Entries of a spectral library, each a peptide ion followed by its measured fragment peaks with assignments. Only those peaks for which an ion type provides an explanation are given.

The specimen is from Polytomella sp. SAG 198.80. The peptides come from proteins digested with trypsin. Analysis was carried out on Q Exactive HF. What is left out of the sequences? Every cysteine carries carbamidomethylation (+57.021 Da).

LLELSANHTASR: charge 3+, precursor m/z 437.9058
m_z:110.072, y:13, assignment:immonium H
m_z:175.119, y:13, assignment:y1
m_z:199.181, y:18, assignment:a2
m_z:215.139, y:14, assignment:internal LE-CO
m_z:243.134, y:8, assignment:internal LE
m_z:343.172, y:7, assignment:y6++
m_z:413.200, y:8, assignment:y8-H2O++
m_z:422.209, y:18, assignment:y8++
m_z:434.236, y:24, assignment:y4
m_z:534.261, y:16, assignment:y10-H2O++
m_z:571.294, y:20, assignment:y5
m_z:685.340, y:30, assignment:y6
m_z:756.375, y:39, assignment:y7
m_z:843.406, y:100, assignment:y8
m_z:956.495, y:23, assignment:y9
Chance of being right: 98%

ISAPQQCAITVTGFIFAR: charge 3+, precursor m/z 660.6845
m_z:175.119, y:6, assignment:y1
m_z:354.177, y:6, assignment:internal PQQ
m_z:393.227, y:7, assignment:y3
m_z:506.311, y:11, assignment:y4
m_z:585.246, y:9, assignment:internal PQQCA
m_z:653.382, y:16, assignment:y5
m_z:698.326, y:8, assignment:internal PQQCAI
m_z:710.399, y:67, assignment:y6
m_z:785.368, y:5, assignment:b7
m_z:811.445, y:100, assignment:y7
m_z:838.374, y:11, assignment:b8-H2O
m_z:856.394, y:10, assignment:b8
m_z:910.511, y:37, assignment:y8
m_z:1011.560, y:79, assignment:y9
m_z:1124.637, y:9, assignment:y10
Chance of being right: 99%